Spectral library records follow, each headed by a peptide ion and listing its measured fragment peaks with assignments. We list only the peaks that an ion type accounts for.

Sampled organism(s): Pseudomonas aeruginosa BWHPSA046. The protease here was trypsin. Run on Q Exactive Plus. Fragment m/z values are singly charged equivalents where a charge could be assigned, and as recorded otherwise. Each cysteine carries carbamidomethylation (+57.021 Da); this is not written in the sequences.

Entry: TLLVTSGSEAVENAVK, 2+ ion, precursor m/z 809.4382
mz=185.165 | intensity=8 | assignment=int LV-CO
mz=187.144 | intensity=43 | assignment=a2
mz=201.123 | intensity=9 | assignment=int VT
mz=213.160 | intensity=9 | assignment=int LV
mz=215.139 | intensity=81 | assignment=b2
mz=328.222 | intensity=64 | assignment=b3
mz=427.288 | intensity=9 | assignment=b4
mz=431.264 | intensity=8 | assignment=y4
mz=730.410 | intensity=12 | assignment=y7
mz=946.478 | intensity=14 | assignment=y9
mz=1003.506 | intensity=44 | assignment=y10
mz=1090.538 | intensity=57 | assignment=y11
mz=1191.587 | intensity=100 | assignment=y12
mz=1290.657 | intensity=49 | assignment=y13
mz=1403.735 | intensity=11 | assignment=y14
Match probability: 0.99

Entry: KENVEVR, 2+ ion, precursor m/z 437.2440
mz=84.081 | intensity=100 | assignment=immonium K-NH3
mz=101.108 | intensity=7 | assignment=a1
mz=175.119 | intensity=15 | assignment=y1
mz=274.188 | intensity=22 | assignment=y2
mz=403.230 | intensity=6 | assignment=y3
mz=428.732 | intensity=10 | assignment=prec-NH3^2+
mz=502.302 | intensity=6 | assignment=y4
mz=600.310 | intensity=7 | assignment=b5
mz=616.342 | intensity=43 | assignment=y5
mz=745.383 | intensity=55 | assignment=y6
mz=873.475 | intensity=74 | assignment=prec
Match probability: 0.99

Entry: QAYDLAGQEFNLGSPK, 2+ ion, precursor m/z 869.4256
mz=129.103 | intensity=28 | assignment=y1-H2O
mz=136.076 | intensity=35 | assignment=immonium Y
mz=147.113 | intensity=14 | assignment=y1
mz=200.103 | intensity=29 | assignment=b2
mz=244.165 | intensity=24 | assignment=y2
mz=388.216 | intensity=10 | assignment=y4
mz=460.182 | intensity=24 | assignment=b4-H2O
mz=461.171 | intensity=33 | assignment=b4-NH3
mz=644.302 | intensity=11 | assignment=b6-H2O
mz=762.414 | intensity=11 | assignment=y7
mz=860.426 | intensity=30 | assignment=prec-H2O^2+
mz=860.913 | intensity=23 | assignment=prec-NH3^2+
mz=1076.543 | intensity=100 | assignment=y10
mz=1147.578 | intensity=56 | assignment=y11
mz=1260.643 | intensity=19 | assignment=y12
Match probability: 0.99

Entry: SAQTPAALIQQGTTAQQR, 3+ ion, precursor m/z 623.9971
mz=159.076 | intensity=40 | assignment=b2
mz=169.097 | intensity=15 | assignment=int PA
mz=175.119 | intensity=30 | assignment=y1
mz=185.127 | intensity=11 | assignment=int AL
mz=240.134 | intensity=15 | assignment=int PAA
mz=287.137 | intensity=16 | assignment=b3
mz=353.220 | intensity=28 | assignment=int PAAL
mz=388.182 | intensity=11 | assignment=b4
mz=431.235 | intensity=13 | assignment=y3
mz=502.274 | intensity=17 | assignment=y4
mz=603.325 | intensity=45 | assignment=y5
mz=609.302 | intensity=19 | assignment=b7-H2O
mz=627.305 | intensity=12 | assignment=b7
mz=704.374 | intensity=15 | assignment=y6
mz=722.374 | intensity=24 | assignment=b8-H2O
mz=761.390 | intensity=100 | assignment=y7
mz=872.429 | intensity=19 | assignment=y8-NH3
mz=889.448 | intensity=63 | assignment=y8
mz=999.500 | intensity=20 | assignment=y9-H2O
mz=1000.487 | intensity=20 | assignment=y9-NH3
mz=1017.506 | intensity=30 | assignment=y9
Match probability: 0.99